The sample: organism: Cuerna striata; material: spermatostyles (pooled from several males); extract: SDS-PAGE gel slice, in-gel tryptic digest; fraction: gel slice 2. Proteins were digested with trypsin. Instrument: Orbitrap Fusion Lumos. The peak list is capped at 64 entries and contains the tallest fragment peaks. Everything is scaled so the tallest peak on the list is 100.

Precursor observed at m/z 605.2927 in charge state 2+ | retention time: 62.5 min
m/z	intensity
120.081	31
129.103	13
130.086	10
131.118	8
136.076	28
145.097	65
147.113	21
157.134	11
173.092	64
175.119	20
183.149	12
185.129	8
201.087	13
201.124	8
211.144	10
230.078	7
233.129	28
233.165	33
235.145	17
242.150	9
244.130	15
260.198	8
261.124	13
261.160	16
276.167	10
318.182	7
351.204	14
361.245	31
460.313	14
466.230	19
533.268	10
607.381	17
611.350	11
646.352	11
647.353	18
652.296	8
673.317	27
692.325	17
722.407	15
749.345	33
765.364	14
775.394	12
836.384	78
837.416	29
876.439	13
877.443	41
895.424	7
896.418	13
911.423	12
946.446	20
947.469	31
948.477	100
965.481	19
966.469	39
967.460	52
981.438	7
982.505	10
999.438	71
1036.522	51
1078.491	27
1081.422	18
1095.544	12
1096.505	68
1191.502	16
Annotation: 147.113: y1 +K | 351.204: y3 +GF | 466.230: y4 +D | 692.325: y6 +PE | 749.345: y7 +G | 836.384: y8 +S | 999.438: y9 +Y | 1096.505: y10 +P | 211.144: b2 +LP | 129.103: y1-H2O | 130.086: y1-NH3 | 981.438: y9-H2O | 1078.491: y10-H2O | 183.149: a2 | 120.081: immonium F | 136.076: immonium Y
First choice: LPYSGPEDGFK (prob. 0.99)
Monoisotopic mass: 1208.5714 Da
Cleavages seen: 8 of 10
Apparently also in the isolation window: TAAENDFVTLK, charge 2, m/z 604.81; its peaks: 173.092: b2 | 244.130: b3 | 260.198: y2 | 361.245: y3 | 460.313: y4 | 607.381: y5 | 722.407: y6